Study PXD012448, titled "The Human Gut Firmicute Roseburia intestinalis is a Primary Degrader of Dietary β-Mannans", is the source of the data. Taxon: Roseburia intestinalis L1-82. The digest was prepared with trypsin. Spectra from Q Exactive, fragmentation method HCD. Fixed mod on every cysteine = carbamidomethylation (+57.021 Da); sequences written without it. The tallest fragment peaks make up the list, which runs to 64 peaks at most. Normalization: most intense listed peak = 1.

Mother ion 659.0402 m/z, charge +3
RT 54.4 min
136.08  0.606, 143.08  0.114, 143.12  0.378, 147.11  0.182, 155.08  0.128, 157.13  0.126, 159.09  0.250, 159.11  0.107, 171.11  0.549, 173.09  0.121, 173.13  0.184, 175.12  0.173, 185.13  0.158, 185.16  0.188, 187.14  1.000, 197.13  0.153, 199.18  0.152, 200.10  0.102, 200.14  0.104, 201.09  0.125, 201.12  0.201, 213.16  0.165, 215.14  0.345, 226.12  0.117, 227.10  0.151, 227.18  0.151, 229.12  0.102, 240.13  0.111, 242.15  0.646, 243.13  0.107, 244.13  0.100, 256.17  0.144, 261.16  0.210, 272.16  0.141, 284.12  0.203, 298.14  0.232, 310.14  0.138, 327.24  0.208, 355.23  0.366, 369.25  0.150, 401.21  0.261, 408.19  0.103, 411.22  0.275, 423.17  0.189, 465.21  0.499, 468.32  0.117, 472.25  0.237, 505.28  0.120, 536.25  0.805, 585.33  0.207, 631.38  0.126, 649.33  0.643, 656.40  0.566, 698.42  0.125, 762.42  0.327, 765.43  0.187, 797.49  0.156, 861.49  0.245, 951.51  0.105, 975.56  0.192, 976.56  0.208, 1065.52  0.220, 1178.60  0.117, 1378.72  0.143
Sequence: VAALIYGPETVVILAGM[+15.9949]NK (prob. 0.99)
Modifications: oxidation on M17
Formula: C90H151N21O26S
Calculated monoisotopic mass: 1974.0860 Da
Precursor error: +6.5 ppm
Protein match: LUD domain-containing protein (RIL182_01604, C7G828)
Organism: Roseburia intestinalis
Measured neutral mass: 1974.099 Da
Fragment ions: 136.08 -> immonium Y, 143.12 -> a2, 147.11 -> y1, 171.11 -> b2, 242.15 -> b3, 244.13 -> y2-17, 256.17 -> int AAL, 261.16 -> y2, 284.12 -> int GPE, 327.24 -> a4, 355.23 -> b4, 369.25 -> int AALI, 401.21 -> y4-64, 408.19 -> y3, 465.21 -> y4, 468.32 -> b5, 472.25 -> y5-64, 536.25 -> y5, 585.33 -> y6-64, 631.38 -> b6, 649.33 -> y6, 698.42 -> y7-64, 762.42 -> y7, 797.49 -> y8-64, 861.49 -> y8